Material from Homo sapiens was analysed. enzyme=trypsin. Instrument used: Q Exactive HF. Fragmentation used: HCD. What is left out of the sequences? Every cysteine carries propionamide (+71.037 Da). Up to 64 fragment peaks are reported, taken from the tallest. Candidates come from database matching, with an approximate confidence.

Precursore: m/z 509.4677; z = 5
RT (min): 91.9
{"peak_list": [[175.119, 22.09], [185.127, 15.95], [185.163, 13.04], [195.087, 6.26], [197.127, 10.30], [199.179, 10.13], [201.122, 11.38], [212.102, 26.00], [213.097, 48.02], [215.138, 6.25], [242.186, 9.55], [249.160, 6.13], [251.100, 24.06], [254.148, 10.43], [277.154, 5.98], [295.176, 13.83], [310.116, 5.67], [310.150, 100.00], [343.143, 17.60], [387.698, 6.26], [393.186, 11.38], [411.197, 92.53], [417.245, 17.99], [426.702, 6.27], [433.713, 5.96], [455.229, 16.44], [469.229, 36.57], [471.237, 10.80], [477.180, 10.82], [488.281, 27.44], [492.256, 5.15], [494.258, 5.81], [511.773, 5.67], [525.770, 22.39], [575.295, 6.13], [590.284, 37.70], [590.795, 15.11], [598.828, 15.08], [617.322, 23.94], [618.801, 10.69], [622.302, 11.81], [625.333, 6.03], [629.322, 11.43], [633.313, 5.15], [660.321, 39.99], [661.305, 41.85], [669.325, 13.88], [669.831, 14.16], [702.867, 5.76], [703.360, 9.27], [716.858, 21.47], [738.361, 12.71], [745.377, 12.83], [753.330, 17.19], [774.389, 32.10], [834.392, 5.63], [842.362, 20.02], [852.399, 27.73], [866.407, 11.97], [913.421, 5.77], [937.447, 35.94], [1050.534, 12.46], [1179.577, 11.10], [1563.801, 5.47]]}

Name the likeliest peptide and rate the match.
ALSDHHIYLEGTLLKPNMVTPGH 99%

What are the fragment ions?
y2 = 213.10, y3 = 310.15, y4 = 411.20, y8 = 852.40, y8++ = 426.70, b2 = 185.13, b6 = 661.31, b7 = 774.39, b7++ = 387.70, b8 = 937.45, b8++ = 469.23, b9 = 1050.53, b9++ = 525.77, b10 = 1179.58, b10++ = 590.28, b11++ = 618.80, b12++ = 669.33, b14 = 1563.80, y2-H2O = 195.09, y4-H2O = 393.19, y5-H2O = 492.26, y8-H2O = 834.39, b3-H2O = 254.15, b12-H2O++ = 660.32, b13-H2O++ = 716.86, internal TL-H2O = 197.13, internal LS = 201.12, internal PN = 212.10, internal TL = 215.14, internal LK = 242.19, internal IY-CO = 249.16, internal IY = 277.15, internal PNM = 343.14, internal KPNM = 471.24, internal SDHH = 477.18, b12++ iso1 = 669.83

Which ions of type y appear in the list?
y2, y3, y4 and y8.